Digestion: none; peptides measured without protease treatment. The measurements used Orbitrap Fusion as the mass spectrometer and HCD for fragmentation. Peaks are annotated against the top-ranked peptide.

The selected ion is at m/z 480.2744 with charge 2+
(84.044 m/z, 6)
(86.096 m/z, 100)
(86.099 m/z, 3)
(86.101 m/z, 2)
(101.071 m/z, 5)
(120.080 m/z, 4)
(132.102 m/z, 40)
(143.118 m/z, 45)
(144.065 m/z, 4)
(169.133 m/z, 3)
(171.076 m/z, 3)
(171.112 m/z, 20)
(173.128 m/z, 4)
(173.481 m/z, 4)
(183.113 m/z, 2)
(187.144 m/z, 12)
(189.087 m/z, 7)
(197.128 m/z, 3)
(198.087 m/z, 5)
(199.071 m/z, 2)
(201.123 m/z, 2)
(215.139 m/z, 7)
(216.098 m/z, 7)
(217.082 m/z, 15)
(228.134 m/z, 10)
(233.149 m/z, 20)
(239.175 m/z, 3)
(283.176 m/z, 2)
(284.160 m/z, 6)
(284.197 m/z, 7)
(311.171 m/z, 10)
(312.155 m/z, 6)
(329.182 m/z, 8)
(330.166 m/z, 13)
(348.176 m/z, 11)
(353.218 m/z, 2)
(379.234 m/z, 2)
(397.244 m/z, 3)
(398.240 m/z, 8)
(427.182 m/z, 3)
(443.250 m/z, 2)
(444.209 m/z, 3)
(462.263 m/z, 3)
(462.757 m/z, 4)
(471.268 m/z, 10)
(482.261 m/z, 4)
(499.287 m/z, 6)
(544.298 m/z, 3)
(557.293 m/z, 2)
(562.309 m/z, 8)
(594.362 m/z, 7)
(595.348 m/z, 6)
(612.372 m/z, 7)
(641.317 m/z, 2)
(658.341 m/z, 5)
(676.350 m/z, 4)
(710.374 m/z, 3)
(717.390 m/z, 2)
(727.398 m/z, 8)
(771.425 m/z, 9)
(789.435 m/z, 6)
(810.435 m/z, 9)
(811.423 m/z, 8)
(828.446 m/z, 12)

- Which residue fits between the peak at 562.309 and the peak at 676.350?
  Gap: 114.041 | Match: asparagine (N) | Residue mass: 114.043

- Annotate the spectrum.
  132.102 y1 +L
233.149 y2 +T
348.176 y3 +D
562.309 y5 +TI
676.350 y6 +N
789.435 y7 +L
171.112 b2 +GI
284.197 b3 +L
398.240 b4 +N
499.287 b5 +T
612.372 b6 +I
727.398 b7 +D
828.446 b8 +T
215.139 y2-H2O
330.166 y3-H2O
443.250 y4-H2O
544.298 y5-H2O
658.341 y6-H2O
771.425 y7-H2O
482.261 b5-NH3
594.362 b6-H2O
595.348 b6-NH3
710.374 b7-NH3
810.435 b8-H2O
811.423 b8-NH3
143.118 a2
471.268 parent-H2O(2+)
189.087 DT-CO internal
198.087 NT-H2O internal
199.071 DT-H2O internal
216.098 NT internal
217.082 DT internal
228.134 LN internal
311.171 LNT-H2O internal
329.182 LNT internal
444.209 NTID internal
86.096 Imm-L/I

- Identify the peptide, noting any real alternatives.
  GILNTIDTL
Certainty: 99%
Lower-ranked matches: none close

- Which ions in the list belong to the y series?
  y1, y2, y3, y5, y6 and y7.

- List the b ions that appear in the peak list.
  b2, b3, b4, b5, b6, b7 and b8.